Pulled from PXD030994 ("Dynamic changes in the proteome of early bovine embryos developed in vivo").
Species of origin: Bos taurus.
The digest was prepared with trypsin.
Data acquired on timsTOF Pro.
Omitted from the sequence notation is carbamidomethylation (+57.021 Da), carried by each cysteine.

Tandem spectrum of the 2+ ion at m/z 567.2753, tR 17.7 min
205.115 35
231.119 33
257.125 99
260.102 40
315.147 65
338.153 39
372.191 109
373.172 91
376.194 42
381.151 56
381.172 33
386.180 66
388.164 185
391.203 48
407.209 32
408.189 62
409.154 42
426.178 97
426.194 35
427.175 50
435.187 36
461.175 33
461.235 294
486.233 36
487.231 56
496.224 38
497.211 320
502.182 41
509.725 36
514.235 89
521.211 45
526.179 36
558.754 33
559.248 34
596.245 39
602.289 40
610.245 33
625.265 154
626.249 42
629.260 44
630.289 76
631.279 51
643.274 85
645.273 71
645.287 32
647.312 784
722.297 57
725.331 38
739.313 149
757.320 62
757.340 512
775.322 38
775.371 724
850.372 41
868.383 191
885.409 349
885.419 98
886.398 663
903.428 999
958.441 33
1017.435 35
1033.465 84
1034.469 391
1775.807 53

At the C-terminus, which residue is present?
That is lysine (K).

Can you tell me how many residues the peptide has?
A total of 9 residues.

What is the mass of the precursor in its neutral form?
The value is 1132.536 Da, the product of (m/z − 1.00728) and 2.

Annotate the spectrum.
903.428 = y7 | 647.312 = y5 | 775.371 = y6 | 886.398 = y7-NH3 | 1034.469 = y8 | 461.235 = y4 | 388.164 = int(MQQ) | 372.191 = y3-H2O | 257.125 = int(QQ) | 885.419 = y7-H2O | 373.172 = y3-NH3 | 630.289 = y5-NH3 | 386.180 = int(QWA) | 315.147 = int(QW) | 487.231 = b4 | 1017.435 = y8-NH3 | 558.754 = precursor-NH3^2 | 231.119 = b2

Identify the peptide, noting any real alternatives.
VMQQWAENK - 99%